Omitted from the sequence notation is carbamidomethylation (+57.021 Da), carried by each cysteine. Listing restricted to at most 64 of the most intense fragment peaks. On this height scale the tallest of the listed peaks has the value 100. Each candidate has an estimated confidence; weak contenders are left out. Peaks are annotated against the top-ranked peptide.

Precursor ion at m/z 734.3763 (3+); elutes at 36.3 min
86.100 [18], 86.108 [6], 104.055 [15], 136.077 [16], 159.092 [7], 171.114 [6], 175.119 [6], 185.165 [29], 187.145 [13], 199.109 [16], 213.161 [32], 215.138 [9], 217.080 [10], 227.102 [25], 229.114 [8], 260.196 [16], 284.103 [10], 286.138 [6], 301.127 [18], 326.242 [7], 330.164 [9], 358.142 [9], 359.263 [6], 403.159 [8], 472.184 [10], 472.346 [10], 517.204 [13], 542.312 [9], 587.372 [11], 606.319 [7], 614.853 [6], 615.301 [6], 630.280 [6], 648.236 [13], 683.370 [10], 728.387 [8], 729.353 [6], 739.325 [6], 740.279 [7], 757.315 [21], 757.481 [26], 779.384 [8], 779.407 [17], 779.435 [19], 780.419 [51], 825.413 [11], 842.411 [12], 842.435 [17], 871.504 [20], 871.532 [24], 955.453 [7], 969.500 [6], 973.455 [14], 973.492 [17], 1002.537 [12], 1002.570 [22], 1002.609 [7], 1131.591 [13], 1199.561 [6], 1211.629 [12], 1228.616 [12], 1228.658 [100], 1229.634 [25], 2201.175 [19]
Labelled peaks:
y2 +IK 260.196
y3 +V 359.263
y4 +L 472.346
y5 +D 587.372
y7 +GL 757.481
y8 +N 871.532
y9 +M 1002.570
y10 +E 1131.591
y11 +P 1228.658
b2 +VL 213.161
b3 +I 326.242
b5 +TD 542.312
b6 +W 728.387
b7 +N 842.435
b8 +M 973.492
b10 +PE 1199.561
y11-NH3 1211.629
y11-NH3^2 606.319
b7-NH3 825.413
b8-H2O 955.453
a2 185.165
internal IT-CO 187.145
internal IT 215.138
internal TD 217.080
internal PE 227.102
internal GLD 286.138
internal WN 301.127
internal ITD 330.164
internal MPE 358.142
internal TDW 403.159
internal NMPE 472.184
internal TDWN 517.204
immonium M 104.055
immonium W 159.092
Likeliest peptide: VLITDWNMPEMNGLDLVIK
Probability correct: 99%
Modifications: none
Chemical formula: C99H161N23O29S2
Theoretical neutral mass: 2200.1272 Da
Precursor error: -9.1 ppm
Share of listed intensity explained: 58%
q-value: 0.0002
Precursor neutral mass: 2200.107 Da
Order not fixed by the main ion series: V1-L2, T4-D5, G13-L14, I18-K19

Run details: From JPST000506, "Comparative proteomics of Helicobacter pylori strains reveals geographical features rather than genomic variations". Sample conditions: organism: Helicobacter pylori. The proteins underwent trypsin digestion.